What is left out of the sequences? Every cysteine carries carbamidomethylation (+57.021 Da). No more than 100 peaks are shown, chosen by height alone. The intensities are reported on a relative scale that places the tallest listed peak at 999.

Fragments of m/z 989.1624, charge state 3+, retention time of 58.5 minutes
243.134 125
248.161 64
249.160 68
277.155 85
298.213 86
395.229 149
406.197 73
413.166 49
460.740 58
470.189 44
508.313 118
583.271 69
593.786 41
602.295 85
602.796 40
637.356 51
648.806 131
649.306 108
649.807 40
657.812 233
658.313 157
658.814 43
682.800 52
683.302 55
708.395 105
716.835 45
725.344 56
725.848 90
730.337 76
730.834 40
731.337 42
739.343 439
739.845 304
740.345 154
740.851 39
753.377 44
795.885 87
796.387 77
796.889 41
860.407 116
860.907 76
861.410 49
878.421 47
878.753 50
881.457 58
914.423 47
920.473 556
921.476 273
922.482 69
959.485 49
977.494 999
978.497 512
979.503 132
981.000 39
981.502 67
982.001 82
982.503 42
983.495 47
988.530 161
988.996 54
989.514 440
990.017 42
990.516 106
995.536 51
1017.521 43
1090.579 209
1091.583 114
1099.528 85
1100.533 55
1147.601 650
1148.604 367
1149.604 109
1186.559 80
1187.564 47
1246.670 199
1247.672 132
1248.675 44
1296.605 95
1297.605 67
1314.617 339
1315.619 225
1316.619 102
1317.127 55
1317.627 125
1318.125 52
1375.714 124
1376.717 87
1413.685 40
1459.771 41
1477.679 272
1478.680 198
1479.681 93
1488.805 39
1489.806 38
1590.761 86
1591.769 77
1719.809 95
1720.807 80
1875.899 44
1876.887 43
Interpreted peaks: int IE (243.134), y2 (248.161), int YL-CO (249.160), int YL (277.155), b3 (298.213), y3 (395.229), int YLE (406.197), int PDAE (413.166), y8++ (460.740), y4 (508.313), b10++ (593.786), y5 (637.356), b11-H2O++ (648.806), b11-H2O++ 13C (649.306), b11-H2O++ 13C2 (649.807), b11++ (657.812), b11++ 13C (658.313), b11++ 13C2 (658.814), y6 (708.395), b12-H2O++ (730.337), b12-H2O++ 13C (730.834), b12-H2O++ 13C2 (731.337), b12++ (739.343), b12++ 13C (739.845), b12++ 13C2 (740.345), b12++ 13C3 (740.851), b13++ (795.885), b13++ 13C (796.387), b13++ 13C2 (796.889), b14++ (860.407), b14++ 13C (860.907), b14++ 13C2 (861.410), b8 (881.457), y8 (920.473), y8 13C (921.476), y8 13C2 (922.482), y9-H2O (959.485), y9 (977.494), y9 13C (978.497), y9 13C2 (979.503), y10 (1090.579), y10 13C (1091.583), b9 (1099.528), b9 13C (1100.533), y11 (1147.601), y11 13C (1148.604), y11 13C2 (1149.604), b10 (1186.559), b10 13C (1187.564), y12 (1246.670), y12 13C (1247.672), y12 13C2 (1248.675), b11-H2O (1296.605), b11-H2O 13C (1297.605), b11 (1314.617), b11 13C (1315.619), b11 13C2 (1316.619), b11 13C3 (1317.627), y13 (1375.714), y13 13C (1376.717), b12-CH4SO (1413.685), b12 (1477.679), b12 13C (1478.680), b12 13C2 (1479.681), y14 (1488.805), y14 13C (1489.806), b13 (1590.761), b13 13C (1591.769), b14 (1719.809), b14 13C (1720.807), b16 (1875.899), b16 13C (1876.887)
Proposed peptides:
1. ALLIEHGM[+15.9949]W[+31.9898]SQYLEVGIGPDAEIFTK, fairly confident, 90%
Modified residues: oxidation on M8 and dioxidation on W9; Calculated mass: 2964.4579 Da; Share of listed intensity explained: 83%; Backbone bonds with an ion: 17 of 25; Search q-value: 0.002; Organism: Cupriavidus necator; Residues whose order the peaks leave open: A1-L3, I4-M8, P19-D20, T25-K26

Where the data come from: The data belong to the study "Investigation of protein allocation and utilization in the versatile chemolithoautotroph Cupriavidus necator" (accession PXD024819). Sample organism: Cupriavidus necator H16. Bead-beating lysis in urea/TEAB, DTT reduction, chloroacetamide alkylation, Lys-C and trypsin digestion, SPE cleanup; nanoLC C18 (50 cm) 90 min gradient on Q Exactive HF, data-dependent top-8 acquisition, label-free. Protease: trypsin. Recorded with HCD fragmentation (instrument: Q Exactive HF).